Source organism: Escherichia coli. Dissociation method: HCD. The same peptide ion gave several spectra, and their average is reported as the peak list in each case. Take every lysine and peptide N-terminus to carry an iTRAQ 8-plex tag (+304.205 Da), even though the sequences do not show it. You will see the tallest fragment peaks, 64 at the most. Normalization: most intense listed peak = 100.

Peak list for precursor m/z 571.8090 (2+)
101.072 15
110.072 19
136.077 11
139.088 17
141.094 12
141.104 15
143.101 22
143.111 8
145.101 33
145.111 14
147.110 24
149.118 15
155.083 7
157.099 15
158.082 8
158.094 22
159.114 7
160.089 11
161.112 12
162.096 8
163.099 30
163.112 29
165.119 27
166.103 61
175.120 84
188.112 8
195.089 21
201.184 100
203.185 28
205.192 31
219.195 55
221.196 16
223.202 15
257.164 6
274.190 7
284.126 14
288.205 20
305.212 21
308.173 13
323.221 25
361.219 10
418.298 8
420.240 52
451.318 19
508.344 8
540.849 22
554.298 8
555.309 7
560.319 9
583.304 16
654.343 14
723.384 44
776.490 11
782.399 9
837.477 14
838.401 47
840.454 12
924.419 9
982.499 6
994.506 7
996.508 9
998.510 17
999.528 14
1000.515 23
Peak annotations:
175.120,y1
274.190,y2
361.219,y3
560.319,y5
723.384,y6
420.240,b1
583.304,b2
654.343,b3
782.399,b4
158.094,y1-NH3
257.164,y2-NH3
555.309,a2
101.072,immonium Q
136.077,immonium Y
305.212,intact tag
Peptide: DYAQSVR [99%]
Molecular formula: C42[13C]7H79N14[15N]O16 | Cleavages seen: 6 of 6 | Protein's organism: Escherichia coli | Order not shown by the fragments: none